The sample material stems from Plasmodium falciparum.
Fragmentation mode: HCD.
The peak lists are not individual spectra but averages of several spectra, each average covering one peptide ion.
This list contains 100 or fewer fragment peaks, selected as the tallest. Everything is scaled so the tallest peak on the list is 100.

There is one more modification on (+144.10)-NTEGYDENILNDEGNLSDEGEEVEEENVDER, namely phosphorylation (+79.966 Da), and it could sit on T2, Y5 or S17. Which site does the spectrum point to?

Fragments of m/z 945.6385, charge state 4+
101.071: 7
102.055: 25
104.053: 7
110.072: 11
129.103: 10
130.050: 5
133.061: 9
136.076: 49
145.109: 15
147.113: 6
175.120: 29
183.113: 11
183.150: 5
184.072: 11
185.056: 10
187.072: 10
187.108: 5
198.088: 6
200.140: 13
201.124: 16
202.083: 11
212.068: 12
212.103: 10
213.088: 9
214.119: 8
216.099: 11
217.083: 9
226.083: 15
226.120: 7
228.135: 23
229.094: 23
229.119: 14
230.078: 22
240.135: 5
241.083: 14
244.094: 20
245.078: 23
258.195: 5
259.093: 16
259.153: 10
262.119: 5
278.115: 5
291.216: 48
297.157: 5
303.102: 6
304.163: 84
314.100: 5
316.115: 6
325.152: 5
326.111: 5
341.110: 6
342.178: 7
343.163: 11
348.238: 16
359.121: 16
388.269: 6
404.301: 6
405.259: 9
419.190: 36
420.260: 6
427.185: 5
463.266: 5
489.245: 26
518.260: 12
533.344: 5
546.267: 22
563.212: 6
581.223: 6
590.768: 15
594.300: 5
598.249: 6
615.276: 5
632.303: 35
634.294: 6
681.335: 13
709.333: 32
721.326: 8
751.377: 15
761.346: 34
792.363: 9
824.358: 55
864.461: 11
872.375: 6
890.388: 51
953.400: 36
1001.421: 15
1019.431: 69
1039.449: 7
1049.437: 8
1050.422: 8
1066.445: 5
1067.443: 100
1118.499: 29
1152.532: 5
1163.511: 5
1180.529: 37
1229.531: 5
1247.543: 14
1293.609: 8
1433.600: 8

Answer: S17 ((+144.10)-NTEGYDENILNDEGNLS(+79.97)DEGEEVEEENVDER). Compatible with b6 at 824.358, b8 at 1067.443 and b9 at 1180.529: S17. Not compatible: Y5. Compatible with b6 at 824.358, b8 at 1067.443 and b9 at 1180.529: S17. Not compatible: T2.

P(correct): 99%
Assigned peaks: y1 (175.120); y2 (304.163); y3 (419.190); y4 (518.260); y5 (632.303); y6 (761.346); y7 (890.388); y8 (1019.431); y9 (1118.499); y10 (1247.543); y12 (1433.600); b1 (259.153); b3 (489.245); b4 (546.267); b5 (709.333); b6 (824.358); b7 (953.400); b8 (1067.443); b9 (1180.529); b10 (1293.609); y5-NH3 (615.276); y7-H2O (872.375); y8-H2O (1001.421); y10-H2O (1229.531); b8-H2O (1049.437); b8-NH3 (1050.422); b9-NH3 (1163.511); a5 (681.335); a8 (1039.449); a9 (1152.532); int(EG) (187.072); int(NI-CO) (200.140); int(EV-CO) (201.124); int(ND-CO) (202.083); int(NV) (214.119); int(EN-CO) (216.099); int(DE-CO) (217.083); int(EN-H2O) (226.083); int(NI) (228.135); int(EV) (229.119); int(ND) (230.078); int(EE-H2O) (241.083); int(EN) (244.094); int(DE) (245.078); int(EE) (259.093); int(EGE) (316.115); int(DEN-H2O) (341.110); int(LND) (343.163); int(DEN) (359.121); imm E (102.055); imm Y (136.076); tag ion (145.109)